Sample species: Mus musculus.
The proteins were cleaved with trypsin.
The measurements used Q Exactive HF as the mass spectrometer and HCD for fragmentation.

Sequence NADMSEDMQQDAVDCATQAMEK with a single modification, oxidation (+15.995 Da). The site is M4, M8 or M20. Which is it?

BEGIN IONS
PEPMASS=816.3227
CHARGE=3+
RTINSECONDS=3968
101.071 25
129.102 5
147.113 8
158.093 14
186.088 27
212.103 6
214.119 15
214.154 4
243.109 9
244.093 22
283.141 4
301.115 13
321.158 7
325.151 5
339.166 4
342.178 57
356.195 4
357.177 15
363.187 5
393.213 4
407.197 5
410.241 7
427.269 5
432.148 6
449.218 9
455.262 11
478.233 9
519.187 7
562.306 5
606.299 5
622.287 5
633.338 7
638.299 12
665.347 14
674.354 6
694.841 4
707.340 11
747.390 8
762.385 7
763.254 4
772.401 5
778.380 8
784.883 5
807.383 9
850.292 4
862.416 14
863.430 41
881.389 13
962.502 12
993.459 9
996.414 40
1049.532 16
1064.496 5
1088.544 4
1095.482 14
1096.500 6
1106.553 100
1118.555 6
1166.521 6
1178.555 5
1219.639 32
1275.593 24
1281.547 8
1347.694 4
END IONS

Localized to M8: NADMSEDM[+15.9949]QQDAVDCATQAMEK. The evidence from b5 at 519.187 and b7 at 763.254 fits M8 and not M4. ion(s): y8 at 881.389, y9 at 996.414 and y10 at 1095.482 | fits: M8 | does not fit: M20.

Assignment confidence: 98%
Fragment annotation: {"101.071": "imm Q", "129.102": "y1-H2O", "147.113": "y1", "158.093": "a2", "186.088": "b2", "301.115": "b3", "407.197": "y3", "478.233": "y4", "519.187": "b5", "707.340": "y6", "763.254": "b7", "778.380": "y7", "881.389": "y8", "996.414": "y9", "1095.482": "y10", "1166.521": "y11", "1281.547": "y12"}